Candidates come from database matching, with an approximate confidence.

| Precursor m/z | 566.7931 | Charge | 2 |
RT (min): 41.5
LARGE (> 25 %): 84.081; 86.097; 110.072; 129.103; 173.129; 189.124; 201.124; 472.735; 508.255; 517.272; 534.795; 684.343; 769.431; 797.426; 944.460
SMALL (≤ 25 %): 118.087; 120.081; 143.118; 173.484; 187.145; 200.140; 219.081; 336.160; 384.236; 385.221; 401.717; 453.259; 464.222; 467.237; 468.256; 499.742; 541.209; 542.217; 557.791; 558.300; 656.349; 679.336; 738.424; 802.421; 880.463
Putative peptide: NLREGNIM(ox)AV
P(correct): 0.99
Modifications: oxidation on M8 | Molecular formula: C46H81N15O16S | Calculated monoisotopic mass: 1131.5706 Da | Mass error: +0.9 ppm | Share of listed intensity explained: 59% | Cleavages seen: 5 of 9 | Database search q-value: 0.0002 | From protein: B-cell lymphoma 6 protein (BCL6, P41182) | Residues: 96-105 | Taxon: Homo sapiens | Order not shown by the fragments: N1-R3, E4-N6
Matched peaks:
86.10,L/I immonium
118.09,y1
189.12,y2
200.14,a2
219.08,internal-M(ox)A
336.16,y3
384.24,b3
464.22,b8-NH3++
472.74,b8++
499.74,b9-NH3++
508.26,b9++
534.80,prec-CH4SO++
557.79,prec-H2O++
656.35,a6
684.34,b6
769.43,a7
797.43,b7
880.46,b8-CH4SO
944.46,b8

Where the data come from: This one is from Homo sapiens. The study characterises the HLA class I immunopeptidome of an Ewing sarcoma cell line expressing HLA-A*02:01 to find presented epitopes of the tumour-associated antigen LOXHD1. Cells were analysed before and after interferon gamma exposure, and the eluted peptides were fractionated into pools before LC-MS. The sample: run type: fraction series; strain: SK-N-MC expressing HLA-A*02:01; material: cells; health: Ewing sarcoma; treatment: interferon gamma; dose: 100 IU/mL; time: 24 h; extract: HLA class I peptides (bb7.2 immunoprecipitation); fraction: 9. The workflow contained no protease digestion step. Peptides were fragmented with HCD and the spectra were recorded on Orbitrap Fusion.